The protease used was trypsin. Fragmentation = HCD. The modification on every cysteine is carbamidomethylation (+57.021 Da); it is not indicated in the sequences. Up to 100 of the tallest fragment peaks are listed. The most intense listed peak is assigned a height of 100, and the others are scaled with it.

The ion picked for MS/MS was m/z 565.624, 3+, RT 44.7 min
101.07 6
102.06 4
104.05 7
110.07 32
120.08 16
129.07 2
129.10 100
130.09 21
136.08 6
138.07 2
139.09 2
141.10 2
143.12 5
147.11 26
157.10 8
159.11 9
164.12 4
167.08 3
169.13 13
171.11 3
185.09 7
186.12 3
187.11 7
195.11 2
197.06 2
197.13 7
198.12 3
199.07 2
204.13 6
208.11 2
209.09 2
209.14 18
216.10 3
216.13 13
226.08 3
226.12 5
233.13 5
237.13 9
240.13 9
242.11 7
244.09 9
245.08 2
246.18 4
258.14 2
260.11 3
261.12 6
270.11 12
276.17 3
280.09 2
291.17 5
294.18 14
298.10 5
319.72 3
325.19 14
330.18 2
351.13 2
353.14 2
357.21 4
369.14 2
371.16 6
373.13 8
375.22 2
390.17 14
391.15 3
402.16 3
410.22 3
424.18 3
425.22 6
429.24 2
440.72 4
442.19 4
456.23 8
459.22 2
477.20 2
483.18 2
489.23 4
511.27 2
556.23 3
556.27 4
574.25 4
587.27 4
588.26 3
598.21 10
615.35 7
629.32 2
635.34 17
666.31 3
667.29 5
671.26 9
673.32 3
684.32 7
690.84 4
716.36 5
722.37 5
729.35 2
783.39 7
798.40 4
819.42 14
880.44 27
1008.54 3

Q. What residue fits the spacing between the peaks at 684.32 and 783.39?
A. The gap equals 99.07 and corresponds to valine (V), which has a residue mass of 99.07.

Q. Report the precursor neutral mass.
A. The value is 1693.850 Da, the product of (m/z − 1.00728) and 3.

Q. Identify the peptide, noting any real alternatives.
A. VSKNEEKPVQMMFK
Confidence: 99%
Runners-up: none

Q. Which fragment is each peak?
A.
- 101.07: immonium Q
- 102.06: immonium E
- 104.05: immonium M
- 120.08: immonium F
- 129.10: y1-H2O
- 130.09: y1-NH3
- 147.11: y1
- 159.11: a2
- 187.11: b2
- 276.17: y2-H2O
- 294.18: y2
- 325.19: PVQ internal
- 330.18: SKN internal
- 373.13: NEE internal
- 391.15: QMM internal
- 425.22: y3
- 429.24: b4
- 440.72: y7 2+
- 456.23: PVQM internal
- 459.22: SKNE internal
- 587.27: PVQMM internal
- 667.29: y5-NH3
- 684.32: y5
- 690.84: y11 2+
- 783.39: y6
- 798.40: y13 2+
- 880.44: y7
- 1008.54: y8

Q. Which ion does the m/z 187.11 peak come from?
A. The identity of the m/z 187.11 peak is b2: the first 2 residues (VS), charge 1+.

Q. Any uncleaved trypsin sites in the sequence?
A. Yes; the enzyme missed 1, after K3.

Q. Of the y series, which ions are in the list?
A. y1, y2, y3, y5, y6, y7, y8, y11 and y13.